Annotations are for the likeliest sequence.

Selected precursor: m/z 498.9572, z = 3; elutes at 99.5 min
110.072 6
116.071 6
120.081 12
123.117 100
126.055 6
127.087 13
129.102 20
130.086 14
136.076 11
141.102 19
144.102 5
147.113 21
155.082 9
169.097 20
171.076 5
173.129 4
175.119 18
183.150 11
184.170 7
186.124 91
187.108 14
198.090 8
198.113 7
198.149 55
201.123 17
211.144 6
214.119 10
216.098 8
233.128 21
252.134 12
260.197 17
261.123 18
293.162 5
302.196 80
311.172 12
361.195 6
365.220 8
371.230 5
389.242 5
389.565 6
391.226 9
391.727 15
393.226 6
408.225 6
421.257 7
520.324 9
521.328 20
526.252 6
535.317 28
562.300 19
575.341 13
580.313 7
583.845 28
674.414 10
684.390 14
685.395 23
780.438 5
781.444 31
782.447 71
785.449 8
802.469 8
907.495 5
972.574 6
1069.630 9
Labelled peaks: 535.317 is y9++ | 583.845 is y10++ | 147.113 is y1 | 129.102 is y1-H2O | 562.300 is b6-H2O | 260.197 is y2 | 130.086 is y1-NH3 | 575.341 is y4 | 311.172 is b3-H2O | 252.134 is int(PPG) | 674.414 is y5 | 1069.630 is y9 | 198.090 is b2-H2O | 365.220 is int(LPPG) | 802.469 is y6 | 216.098 is b2 | 785.449 is y6-NH3 | 580.313 is b6 | 972.574 is y8 | 389.565 is y10+++ | 408.225 is b4-H2O | 393.226 is y6-NH3++ | 371.230 is y3-H2O | 389.242 is y3
Peptide matches: {"QSLPPGIQVK(cm)ELK": "75%", "something else": "25%"}

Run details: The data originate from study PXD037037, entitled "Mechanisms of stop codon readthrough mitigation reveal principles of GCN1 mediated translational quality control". The study's record names Caenorhabditis elegans and Homo sapiens. Worm lysates were used for GFP-Trap or UV-crosslinked biotinylated-probe mRNA pull-down. Bound proteins were digested on-bead with the iST kit (trypsin) and measured label-free on a Q Exactive HF. enzyme=trypsin. The spectra come from Q Exactive HF, and fragmentation was by HCD.